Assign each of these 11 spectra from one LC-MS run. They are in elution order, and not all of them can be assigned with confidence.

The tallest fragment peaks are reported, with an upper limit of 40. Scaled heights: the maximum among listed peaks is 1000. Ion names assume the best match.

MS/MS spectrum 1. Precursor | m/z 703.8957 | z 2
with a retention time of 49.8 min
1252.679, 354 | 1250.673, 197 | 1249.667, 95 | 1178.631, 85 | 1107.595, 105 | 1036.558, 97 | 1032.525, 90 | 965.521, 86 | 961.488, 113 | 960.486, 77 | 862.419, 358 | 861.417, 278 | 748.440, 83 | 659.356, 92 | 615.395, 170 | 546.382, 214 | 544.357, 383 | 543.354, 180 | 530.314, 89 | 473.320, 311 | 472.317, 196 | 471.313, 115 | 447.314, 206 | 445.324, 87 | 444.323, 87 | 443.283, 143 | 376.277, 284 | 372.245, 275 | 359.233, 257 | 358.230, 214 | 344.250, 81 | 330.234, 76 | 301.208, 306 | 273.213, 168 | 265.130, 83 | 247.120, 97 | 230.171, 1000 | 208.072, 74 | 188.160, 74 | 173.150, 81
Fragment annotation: [(376.277, "y1+"), (447.314, "y2+"), (546.382, "y3+"), (748.440, "y5+"), (301.208, "b1+"), (372.245, "b2+"), (443.283, "b3+"), (530.314, "b4+"), (659.356, "b5+"), (861.417, "b7+"), (960.486, "b8+"), (273.213, "a1+"), (344.250, "a2+"), (230.171, "whole tag")]
Candidate: [TMT6plex]-AAASESDVAK[TMT6plex] (almost certain)
Modifications: a TMT 6/10/11-plex tag on the N-terminus and a TMT 6/10/11-plex tag on K10 | Cleavages seen: 8 of 9 | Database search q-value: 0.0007 | Specificity: one end was not made by the enzyme

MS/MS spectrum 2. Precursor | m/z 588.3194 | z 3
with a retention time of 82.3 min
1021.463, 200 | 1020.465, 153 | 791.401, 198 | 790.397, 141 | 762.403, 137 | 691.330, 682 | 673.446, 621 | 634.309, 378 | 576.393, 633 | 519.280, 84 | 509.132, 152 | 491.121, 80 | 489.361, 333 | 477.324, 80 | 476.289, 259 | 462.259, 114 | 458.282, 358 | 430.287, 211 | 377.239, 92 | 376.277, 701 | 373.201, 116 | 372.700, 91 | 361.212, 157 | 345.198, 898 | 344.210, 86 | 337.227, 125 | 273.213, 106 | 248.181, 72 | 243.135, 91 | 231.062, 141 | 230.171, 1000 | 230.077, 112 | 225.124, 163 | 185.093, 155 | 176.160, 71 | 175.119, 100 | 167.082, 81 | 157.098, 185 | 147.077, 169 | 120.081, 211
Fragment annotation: [(376.277, "y1+"), (489.361, "y2+"), (576.393, "y3+"), (673.446, "y4+"), (337.227, "y4++"), (361.212, "b1+"), (462.259, "b2+"), (519.280, "b3+"), (634.309, "b4+"), (691.330, "b5+"), (790.397, "b6+"), (762.403, "a6+"), (157.098, "internal GV"), (167.082, "internal PS-H2O"), (185.093, "internal PS"), (230.077, "internal ND"), (230.171, "whole tag")]
Candidate: [TMT6plex]-MTGDGVNDAPSLK[TMT6plex] (almost certain)
Modifications: a TMT 6/10/11-plex tag on the N-terminus and a TMT 6/10/11-plex tag on K13 | Cleavages seen: 10 of 12 | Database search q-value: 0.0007 | Specificity: one end was not made by the enzyme

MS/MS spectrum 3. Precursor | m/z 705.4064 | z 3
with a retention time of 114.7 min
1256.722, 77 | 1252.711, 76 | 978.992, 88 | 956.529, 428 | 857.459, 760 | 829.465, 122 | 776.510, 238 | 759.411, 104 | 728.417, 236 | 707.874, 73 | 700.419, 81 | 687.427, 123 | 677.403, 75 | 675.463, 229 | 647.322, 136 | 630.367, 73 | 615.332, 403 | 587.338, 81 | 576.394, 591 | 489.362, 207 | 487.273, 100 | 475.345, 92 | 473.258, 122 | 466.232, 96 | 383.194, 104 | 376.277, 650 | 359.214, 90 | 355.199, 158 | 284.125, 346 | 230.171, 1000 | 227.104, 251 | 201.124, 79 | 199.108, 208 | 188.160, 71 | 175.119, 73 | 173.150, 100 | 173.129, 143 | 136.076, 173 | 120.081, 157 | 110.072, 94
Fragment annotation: [(376.277, "y1+"), (489.362, "y2+"), (576.394, "y3+"), (675.463, "y4+"), (776.510, "y5+"), (359.214, "b1+"), (487.273, "b2+"), (615.332, "b3+"), (728.417, "b4+"), (857.459, "b5+"), (956.529, "b6+"), (587.338, "a3+"), (700.419, "a4+"), (829.465, "a5+"), (173.129, "internal VT-CO"), (199.108, "internal PE-CO"), (201.124, "internal VT"), (227.104, "internal PE"), (284.125, "internal PEG"), (383.194, "internal VPEG"), (230.171, "whole tag")]
Candidate: [TMT6plex]-EQQIEVPEGVTVSIK[TMT6plex] (almost certain)
Modifications: a TMT 6/10/11-plex tag on the N-terminus and a TMT 6/10/11-plex tag on K15 | Cleavages seen: 11 of 14 | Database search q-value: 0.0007 | Specificity: one end was not made by the enzyme

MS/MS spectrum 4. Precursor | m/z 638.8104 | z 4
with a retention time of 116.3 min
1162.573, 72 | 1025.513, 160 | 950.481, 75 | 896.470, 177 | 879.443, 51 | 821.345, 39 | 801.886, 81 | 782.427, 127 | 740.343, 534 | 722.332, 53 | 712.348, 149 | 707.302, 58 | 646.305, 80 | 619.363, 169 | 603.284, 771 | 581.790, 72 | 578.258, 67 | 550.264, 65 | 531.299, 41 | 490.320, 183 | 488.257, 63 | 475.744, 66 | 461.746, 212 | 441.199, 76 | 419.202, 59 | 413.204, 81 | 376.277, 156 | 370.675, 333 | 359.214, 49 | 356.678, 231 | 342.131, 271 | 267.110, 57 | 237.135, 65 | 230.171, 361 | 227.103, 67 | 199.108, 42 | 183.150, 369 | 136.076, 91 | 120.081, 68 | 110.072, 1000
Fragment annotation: [(376.277, "y1+"), (490.320, "y2+"), (619.363, "y3+"), (782.427, "y4+"), (896.470, "y5+"), (1025.513, "y6+"), (1162.573, "y7+"), (581.790, "y7++"), (801.886, "y11++"), (359.214, "b1+"), (488.257, "b2+"), (603.284, "b3+"), (740.343, "b4+"), (370.675, "b4++"), (419.202, "b5++"), (950.481, "b6+"), (475.744, "b6++"), (646.305, "b9++"), (879.443, "y5-NH3+"), (722.332, "b4-H2O+"), (712.348, "a4+"), (199.108, "internal PE-CO"), (227.103, "internal PE"), (237.135, "internal VH"), (267.110, "internal HE"), (342.131, "internal PED"), (441.199, "internal PEDV"), (578.258, "internal PEDVH"), (707.302, "internal PEDVHE"), (110.072, "immonium H"), (136.076, "immonium Y"), (230.171, "whole tag")]
Candidate: [TMT6plex]-EEDHPIPEDVHENYENK[TMT6plex] (almost certain)
Modifications: a TMT 6/10/11-plex tag on the N-terminus and a TMT 6/10/11-plex tag on K17 | Cleavages seen: 14 of 16 | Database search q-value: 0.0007 | Specificity: one end was not made by the enzyme

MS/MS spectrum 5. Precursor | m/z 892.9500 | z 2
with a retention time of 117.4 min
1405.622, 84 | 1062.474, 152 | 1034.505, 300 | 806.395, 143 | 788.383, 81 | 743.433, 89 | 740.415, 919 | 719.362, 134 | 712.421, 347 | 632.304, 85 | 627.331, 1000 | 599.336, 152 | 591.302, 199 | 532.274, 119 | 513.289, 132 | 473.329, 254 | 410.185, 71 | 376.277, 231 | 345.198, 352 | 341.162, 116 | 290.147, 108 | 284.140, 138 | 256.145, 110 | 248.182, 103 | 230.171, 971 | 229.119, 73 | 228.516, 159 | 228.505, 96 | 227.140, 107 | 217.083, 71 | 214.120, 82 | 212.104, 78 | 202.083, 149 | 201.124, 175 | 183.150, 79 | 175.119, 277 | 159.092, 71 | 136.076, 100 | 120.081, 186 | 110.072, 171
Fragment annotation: [(345.198, "b1+"), (513.289, "b3+"), (627.331, "b4+"), (740.415, "b5+"), (599.336, "a4+"), (712.421, "a5+"), (341.162, "internal PWG"), (159.092, "immonium W"), (230.171, "whole tag")]
Candidate: [TMT6plex]-DPANLPWGSSNVDIA (about even)

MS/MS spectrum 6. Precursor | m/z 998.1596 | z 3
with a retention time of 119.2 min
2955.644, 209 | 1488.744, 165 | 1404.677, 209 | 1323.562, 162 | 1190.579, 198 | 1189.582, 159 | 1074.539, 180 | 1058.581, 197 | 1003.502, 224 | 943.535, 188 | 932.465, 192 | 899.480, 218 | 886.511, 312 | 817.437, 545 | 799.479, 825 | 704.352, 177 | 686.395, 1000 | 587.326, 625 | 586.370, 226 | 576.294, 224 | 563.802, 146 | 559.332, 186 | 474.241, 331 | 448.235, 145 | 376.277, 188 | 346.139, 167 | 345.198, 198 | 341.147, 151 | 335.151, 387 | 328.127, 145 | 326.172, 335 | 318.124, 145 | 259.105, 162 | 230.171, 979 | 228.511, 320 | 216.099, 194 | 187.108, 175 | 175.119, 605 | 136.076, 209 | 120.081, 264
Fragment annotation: [(175.119, "y1+"), (335.151, "y2+"), (448.235, "y3+"), (576.294, "y4+"), (704.352, "y5+"), (817.437, "y6+"), (932.465, "y7+"), (1003.502, "y8+"), (1074.539, "y9+"), (345.198, "b1+"), (474.241, "b2+"), (587.326, "b3+"), (686.395, "b4+"), (799.479, "b5+"), (886.511, "b6+"), (943.535, "b7+"), (318.124, "y2-NH3+"), (559.332, "a3+"), (187.108, "internal SV"), (216.099, "internal SQ"), (259.105, "internal SGN"), (346.139, "internal SGNS"), (230.171, "whole tag")]
Candidate: [TMT6plex]-DEIVLSGNSVEDVSQN[Deamidated]AADLQQIC[Carbamidomethyl]R selected as M+2 (more likely than not); alternatively [TMT6plex]-DEIVLSGN[Deamidated]SVEDVSQNAADLQQIC[Carbamidomethyl]R selected as M+2 (less likely)

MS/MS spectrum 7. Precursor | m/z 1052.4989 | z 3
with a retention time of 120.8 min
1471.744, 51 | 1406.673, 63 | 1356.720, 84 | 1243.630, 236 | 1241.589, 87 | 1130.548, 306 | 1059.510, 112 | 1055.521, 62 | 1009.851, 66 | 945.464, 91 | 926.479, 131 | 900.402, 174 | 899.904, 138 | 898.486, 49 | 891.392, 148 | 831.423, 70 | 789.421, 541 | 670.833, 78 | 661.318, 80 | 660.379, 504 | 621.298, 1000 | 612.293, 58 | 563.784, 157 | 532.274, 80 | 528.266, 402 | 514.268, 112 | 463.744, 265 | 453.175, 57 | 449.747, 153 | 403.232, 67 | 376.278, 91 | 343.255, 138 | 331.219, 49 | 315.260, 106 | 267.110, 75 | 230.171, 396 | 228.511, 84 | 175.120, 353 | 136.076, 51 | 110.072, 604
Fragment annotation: [(175.120, "y1+"), (403.232, "y3+"), (532.274, "y4+"), (661.318, "y5+"), (831.423, "y7+"), (945.464, "y8+"), (1059.510, "y9+"), (1130.548, "y10+"), (1243.630, "y11+"), (1356.720, "y12+"), (1471.744, "y13+"), (331.219, "b1+"), (660.379, "b4+"), (789.421, "b5+"), (926.479, "b6+"), (463.744, "b6++"), (1055.521, "b7+"), (528.266, "b7++"), (563.784, "b8++"), (1241.589, "b9+"), (621.298, "b9++"), (670.833, "b10++"), (899.904, "b14++"), (514.268, "y4-H2O+"), (612.293, "b9-H2O++"), (891.392, "b14-NH3++"), (898.486, "a6+"), (267.110, "internal EH"), (453.175, "internal HEAD"), (110.072, "immonium H"), (230.171, "whole tag"), (900.402, "b14++ iso1")]
Candidate: [TMT6plex]-TLTDEHEADVNNDDIIANNAVEEIDR selected as M+1 (about even); alternatively [TMT6plex]-TLTDEHEADVN[Deamidated]NDDIIANNAVEEIDR (less likely); alternatively [TMT6plex]-TLTDEHEADVNN[Deamidated]DDIIANNAVEEIDR (less likely)
A deamidated peptide is hard to tell from a heavier isotope of the unmodified one.

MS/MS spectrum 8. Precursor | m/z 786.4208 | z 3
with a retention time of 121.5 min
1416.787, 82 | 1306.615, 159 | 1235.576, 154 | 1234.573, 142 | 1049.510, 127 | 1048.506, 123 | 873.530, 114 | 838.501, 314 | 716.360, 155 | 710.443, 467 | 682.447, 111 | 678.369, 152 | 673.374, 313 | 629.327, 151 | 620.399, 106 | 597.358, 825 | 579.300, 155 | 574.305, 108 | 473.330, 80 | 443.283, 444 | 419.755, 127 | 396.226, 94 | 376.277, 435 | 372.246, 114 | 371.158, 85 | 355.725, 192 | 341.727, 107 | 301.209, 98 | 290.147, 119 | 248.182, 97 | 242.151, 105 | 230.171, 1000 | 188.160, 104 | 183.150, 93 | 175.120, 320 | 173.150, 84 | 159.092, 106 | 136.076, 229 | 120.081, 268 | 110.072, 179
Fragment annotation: [(175.120, "y1+"), (290.147, "y2+"), (629.327, "y5+"), (716.360, "y6+"), (1048.506, "y9+"), (1234.573, "y11+"), (301.209, "b1+"), (372.246, "b2+"), (443.283, "b3+"), (597.358, "b5+"), (710.443, "b6+"), (838.501, "b7+"), (682.447, "a6+"), (242.151, "internal IQ"), (396.226, "internal PGIQ"), (120.081, "immonium F"), (230.171, "whole tag"), (1049.510, "y9+ iso1"), (1235.576, "y11+ iso1")]
Candidate: [TMT6plex]-AAAPGIQLVAGEGFQSPLEDR selected as M+2 (almost certain)
Modifications: a TMT 6/10/11-plex tag on the N-terminus | Cleavages seen: 12 of 20

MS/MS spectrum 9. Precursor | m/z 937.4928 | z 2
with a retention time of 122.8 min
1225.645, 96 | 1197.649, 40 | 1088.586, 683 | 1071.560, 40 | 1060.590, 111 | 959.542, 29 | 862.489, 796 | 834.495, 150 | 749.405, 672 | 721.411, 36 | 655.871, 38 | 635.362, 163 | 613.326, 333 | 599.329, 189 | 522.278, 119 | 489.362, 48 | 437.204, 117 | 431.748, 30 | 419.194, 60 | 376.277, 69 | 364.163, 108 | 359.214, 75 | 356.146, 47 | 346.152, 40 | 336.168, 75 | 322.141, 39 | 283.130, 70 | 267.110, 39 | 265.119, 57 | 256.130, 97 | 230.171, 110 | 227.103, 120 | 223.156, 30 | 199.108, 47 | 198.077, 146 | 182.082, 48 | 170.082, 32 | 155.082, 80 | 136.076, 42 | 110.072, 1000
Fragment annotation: [(182.082, "y1+"), (283.130, "y2+"), (437.204, "y4+"), (359.214, "b1+"), (522.278, "b2+"), (635.362, "b3+"), (749.405, "b4+"), (862.489, "b5+"), (959.542, "b6+"), (1088.586, "b7+"), (1225.645, "b8+"), (613.326, "b8++"), (265.119, "y2-H2O+"), (322.141, "y3-H2O+"), (419.194, "y4-H2O+"), (1071.560, "b7-NH3+"), (721.411, "a4+"), (834.495, "a5+"), (1060.590, "a7+"), (1197.649, "a8+"), (155.082, "internal PG"), (199.108, "internal PE-CO"), (227.103, "internal PE"), (256.130, "internal PGT"), (267.110, "internal EH"), (346.152, "internal PEH-H2O"), (364.163, "internal PEH"), (110.072, "immonium H"), (136.076, "immonium Y"), (230.171, "whole tag")]
Candidate: [TMT6plex]-EYLNLPEHIVPGTY (almost certain)
Modifications: a TMT 6/10/11-plex tag on the N-terminus | Cleavages seen: 11 of 13 | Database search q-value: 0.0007 | Specificity: one end was not made by the enzyme

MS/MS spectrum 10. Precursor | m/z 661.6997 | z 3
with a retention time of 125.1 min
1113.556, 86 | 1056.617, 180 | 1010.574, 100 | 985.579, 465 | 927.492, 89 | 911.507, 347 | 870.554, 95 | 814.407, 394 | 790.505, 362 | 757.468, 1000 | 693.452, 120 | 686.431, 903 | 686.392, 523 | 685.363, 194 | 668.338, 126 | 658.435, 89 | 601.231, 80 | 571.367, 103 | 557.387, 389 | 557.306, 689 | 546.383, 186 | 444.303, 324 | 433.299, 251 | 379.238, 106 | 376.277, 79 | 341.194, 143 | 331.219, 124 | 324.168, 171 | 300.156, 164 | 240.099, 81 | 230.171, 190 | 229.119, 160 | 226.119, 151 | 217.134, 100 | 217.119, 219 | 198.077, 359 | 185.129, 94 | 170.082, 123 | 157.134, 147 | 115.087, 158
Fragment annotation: [(217.119, "y2+"), (557.306, "y5+"), (685.363, "y6+"), (814.407, "y7+"), (927.492, "y8+"), (1113.556, "y10+"), (331.219, "b1+"), (444.303, "b2+"), (557.387, "b3+"), (686.431, "b4+"), (757.468, "b5+"), (870.554, "b6+"), (985.579, "b7+"), (1056.617, "b8+"), (668.338, "y6-NH3+"), (658.435, "a4+"), (157.134, "internal AI-CO"), (185.129, "internal AI"), (226.119, "internal QP"), (229.119, "internal ID"), (300.156, "internal AID"), (341.194, "internal PSR"), (230.171, "whole tag")]
Candidate: [TMT6plex]-TLLEAIDAIEQPSRPT (almost certain)
Modifications: a TMT 6/10/11-plex tag on the N-terminus | Cleavages seen: 12 of 15 | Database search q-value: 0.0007 | Specificity: one end was not made by the enzyme

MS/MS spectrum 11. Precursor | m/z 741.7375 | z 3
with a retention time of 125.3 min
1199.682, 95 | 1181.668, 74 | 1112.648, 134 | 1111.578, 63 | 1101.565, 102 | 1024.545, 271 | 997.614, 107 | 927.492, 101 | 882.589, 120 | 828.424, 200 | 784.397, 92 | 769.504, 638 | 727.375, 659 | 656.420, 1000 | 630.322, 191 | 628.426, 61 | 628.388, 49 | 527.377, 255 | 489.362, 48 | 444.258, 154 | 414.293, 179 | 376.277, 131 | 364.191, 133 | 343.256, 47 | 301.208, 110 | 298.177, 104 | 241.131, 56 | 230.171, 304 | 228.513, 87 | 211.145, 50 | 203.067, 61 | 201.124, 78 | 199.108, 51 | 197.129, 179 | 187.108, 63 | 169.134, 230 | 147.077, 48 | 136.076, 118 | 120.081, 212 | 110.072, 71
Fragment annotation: [(187.108, "y2+"), (444.258, "y4+"), (630.322, "y6+"), (727.375, "y7+"), (364.191, "y7++"), (828.424, "y8+"), (927.492, "y9+"), (1024.545, "y10+"), (1111.578, "y11+"), (784.397, "y15++"), (301.208, "b1+"), (414.293, "b2+"), (527.377, "b3+"), (656.420, "b4+"), (769.504, "b5+"), (882.589, "b6+"), (997.614, "b7+"), (1112.648, "b8+"), (1199.682, "b9+"), (1181.668, "b9-H2O+"), (628.426, "a4+"), (169.134, "internal PV-CO"), (197.129, "internal PV"), (199.108, "internal TP"), (201.124, "internal VT"), (203.067, "internal DS"), (298.177, "internal PVT"), (230.171, "whole tag")]
Candidate: [TMT6plex]-ALLELLDDSPVTPGETRPA (almost certain)
Modifications: a TMT 6/10/11-plex tag on the N-terminus | Cleavages seen: 15 of 18 | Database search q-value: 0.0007 | Specificity: one end was not made by the enzyme

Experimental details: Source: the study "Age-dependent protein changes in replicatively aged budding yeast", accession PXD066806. Sample source (organism): Saccharomyces cerevisiae. Sample conditions: strain: BY4743 (diploid); material: isolated nuclei. The peptides result from digestion with trypsin. For these measurements the instrument was Q Exactive.